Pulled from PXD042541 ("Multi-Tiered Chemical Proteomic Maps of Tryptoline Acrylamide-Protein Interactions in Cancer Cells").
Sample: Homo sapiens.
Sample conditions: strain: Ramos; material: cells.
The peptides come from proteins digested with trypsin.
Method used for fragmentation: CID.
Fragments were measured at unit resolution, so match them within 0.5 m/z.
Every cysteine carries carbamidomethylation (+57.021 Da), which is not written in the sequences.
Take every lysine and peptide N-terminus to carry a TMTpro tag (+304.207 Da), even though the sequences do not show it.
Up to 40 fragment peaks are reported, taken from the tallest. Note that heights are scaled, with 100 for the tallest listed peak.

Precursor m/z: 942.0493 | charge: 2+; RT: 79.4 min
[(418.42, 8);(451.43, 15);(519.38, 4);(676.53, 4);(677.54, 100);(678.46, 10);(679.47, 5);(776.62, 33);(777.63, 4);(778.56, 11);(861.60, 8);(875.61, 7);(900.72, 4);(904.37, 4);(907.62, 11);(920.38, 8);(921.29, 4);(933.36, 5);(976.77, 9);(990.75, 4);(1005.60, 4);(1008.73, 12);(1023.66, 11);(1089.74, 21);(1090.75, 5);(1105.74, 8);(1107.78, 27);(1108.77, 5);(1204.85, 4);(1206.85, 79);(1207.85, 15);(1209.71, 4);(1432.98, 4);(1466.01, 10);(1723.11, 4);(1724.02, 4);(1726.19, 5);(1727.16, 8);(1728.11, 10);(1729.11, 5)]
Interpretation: ITCVETVVPEK [99%]
Modifications: only the fixed ones
Elemental formula: C71[13C]14H145N15[15N]4O25S
Theoretical neutral mass: 1882.0731 Da
Explained intensity: 82%
Bond coverage: 9 of 10
Neutral mass: 1882.084 Da
Fragment matches: 418.42 b1; 451.43 y1; 519.38 b2; 677.54 y3; 678.46 y3 M+1; 679.47 b3; 776.62 y4; 777.63 y4 M+1; 778.56 b4; 875.61 y5; 907.62 b5; 933.36 prec-H2O²⁺; 976.77 y6; 990.75 b6-H2O; 1008.73 b6; 1089.74 b7-H2O; 1105.74 y7; 1107.78 b7; 1108.77 b7 M+1; 1204.85 y8; 1206.85 b8; 1207.85 b8 M+1; 1432.98 b10; 1466.01 y10